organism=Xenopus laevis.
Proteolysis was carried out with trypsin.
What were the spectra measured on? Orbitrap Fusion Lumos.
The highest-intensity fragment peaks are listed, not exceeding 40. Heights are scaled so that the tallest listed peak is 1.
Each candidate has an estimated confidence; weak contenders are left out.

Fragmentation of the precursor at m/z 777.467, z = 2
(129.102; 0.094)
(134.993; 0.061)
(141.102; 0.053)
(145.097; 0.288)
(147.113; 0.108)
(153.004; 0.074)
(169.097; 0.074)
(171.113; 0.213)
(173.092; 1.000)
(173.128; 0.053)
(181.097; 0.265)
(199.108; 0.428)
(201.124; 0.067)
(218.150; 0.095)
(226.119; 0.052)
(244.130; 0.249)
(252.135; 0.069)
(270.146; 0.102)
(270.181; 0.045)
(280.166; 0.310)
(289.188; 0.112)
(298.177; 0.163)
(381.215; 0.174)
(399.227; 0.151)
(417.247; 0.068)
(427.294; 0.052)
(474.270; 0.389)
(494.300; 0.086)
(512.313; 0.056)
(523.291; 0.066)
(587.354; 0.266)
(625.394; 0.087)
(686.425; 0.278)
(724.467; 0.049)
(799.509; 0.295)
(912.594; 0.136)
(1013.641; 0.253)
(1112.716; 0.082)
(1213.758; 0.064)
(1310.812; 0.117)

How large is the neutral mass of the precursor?
1552.919 Da, i.e. (m/z − 1.00728) × 2.

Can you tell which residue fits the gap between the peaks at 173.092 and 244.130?
The residue matching the gap of 71.038 is alanine (A), residue mass 71.037.

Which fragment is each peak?
y1 147.11
y2 218.15
y3 289.19
y4 417.25
y5 474.27
y6 587.35
y7 686.43
y8 799.51
y9 912.59
y10 1013.64
y11 1112.72
y12 1213.76
y13 1310.81
b2 173.09
b3 244.13
y1-H2O 129.10
y2-NH3 201.12
b3-H2O 226.12
b6-H2O 523.29
a2 145.10
AP-CO internal 141.10
AP internal 169.10
LG internal 171.11
PT-H2O internal 181.10
PT internal 199.11
APT-H2O internal 252.14
APT internal 270.15
VLG internal 270.18
PTV-H2O internal 280.17
PTV internal 298.18
PTVT internal 399.23
VTLL internal 427.29
PTVTL internal 512.31
PTVTLL internal 625.39

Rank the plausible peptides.
TAAPTVTLLVLGQAAK
Probability correct: 99%

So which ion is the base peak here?
The ion observed at m/z 173.092 is b2. It represents the first 2 residues (TA), charge 1+.

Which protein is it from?
FA complementation group I L homeolog (fanci.L, D2JYR7), residues 1081 to 1096.

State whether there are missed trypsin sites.
No missed sites.

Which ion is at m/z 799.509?
The m/z 799.509 peak is y8, meaning the last 8 residues (LVLGQAAK), charge 1+.